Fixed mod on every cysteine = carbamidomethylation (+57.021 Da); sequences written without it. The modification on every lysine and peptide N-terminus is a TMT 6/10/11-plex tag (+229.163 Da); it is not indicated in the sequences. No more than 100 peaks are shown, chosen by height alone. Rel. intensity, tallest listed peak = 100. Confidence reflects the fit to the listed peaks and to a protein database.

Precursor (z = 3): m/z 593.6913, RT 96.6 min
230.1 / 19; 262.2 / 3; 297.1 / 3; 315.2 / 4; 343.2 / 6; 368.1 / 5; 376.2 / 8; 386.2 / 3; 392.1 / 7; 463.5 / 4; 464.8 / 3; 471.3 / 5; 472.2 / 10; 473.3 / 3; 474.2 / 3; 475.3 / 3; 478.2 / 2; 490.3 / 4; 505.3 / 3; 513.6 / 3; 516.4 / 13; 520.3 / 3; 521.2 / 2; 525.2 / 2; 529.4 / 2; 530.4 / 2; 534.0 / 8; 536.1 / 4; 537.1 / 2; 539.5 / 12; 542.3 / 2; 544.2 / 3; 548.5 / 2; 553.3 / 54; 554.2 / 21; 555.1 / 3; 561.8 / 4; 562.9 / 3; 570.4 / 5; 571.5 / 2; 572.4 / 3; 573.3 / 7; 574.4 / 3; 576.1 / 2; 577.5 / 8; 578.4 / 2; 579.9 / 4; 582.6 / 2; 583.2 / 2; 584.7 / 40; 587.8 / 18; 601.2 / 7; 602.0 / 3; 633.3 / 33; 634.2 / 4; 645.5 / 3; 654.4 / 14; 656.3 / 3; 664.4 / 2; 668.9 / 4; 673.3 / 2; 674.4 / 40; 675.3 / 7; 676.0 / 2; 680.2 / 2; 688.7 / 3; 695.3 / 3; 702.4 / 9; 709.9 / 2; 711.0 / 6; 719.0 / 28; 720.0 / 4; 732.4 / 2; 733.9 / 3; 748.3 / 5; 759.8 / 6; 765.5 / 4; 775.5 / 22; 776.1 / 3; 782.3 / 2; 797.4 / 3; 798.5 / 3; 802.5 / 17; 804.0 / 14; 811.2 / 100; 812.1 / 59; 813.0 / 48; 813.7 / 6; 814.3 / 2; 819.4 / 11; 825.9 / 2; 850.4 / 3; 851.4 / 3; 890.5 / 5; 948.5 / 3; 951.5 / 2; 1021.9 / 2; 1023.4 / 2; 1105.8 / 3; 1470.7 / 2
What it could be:
1) IEEFKPSNK | 0.99
Mods: only the fixed ones
Calculated mass: 1778.0547 Da
Error: -1.5 ppm
Matched intensity: 27%
Bond coverage: 7 of 8
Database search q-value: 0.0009
Protein match: Ubiquitin-like modifier-activating enzyme 6 (Uba6, Q8C7R4)
Protein's organism: Mus musculus
Neutral mass: 1778.052 Da
Order not fixed by the main ion series: P6-S7
Fragment assignments: [(315.2, "a(1)"), (343.2, "b(1)"), (376.2, "y(1)"), (472.2, "b(2)"), (490.3, "y(2)"), (516.4, "y(5)++"), (553.3, "b(5)++"), (573.3, "a(3)"), (587.8, "precursor-H2O+++"), (601.2, "b(3)"), (654.4, "y(7)++"), (674.4, "y(4)"), (675.3, "y(4) M+1"), (702.4, "b(8)++"), (719.0, "y(8)++"), (748.3, "b(4)")]

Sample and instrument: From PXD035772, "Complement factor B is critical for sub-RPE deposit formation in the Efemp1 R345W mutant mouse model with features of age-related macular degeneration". Species sampled: Mus musculus. Cleavage enzyme: trypsin. The peptide ions were fragmented by CID; the mass spectrometer was Orbitrap Fusion Lumos. Fragment tolerance: 0.5 m/z.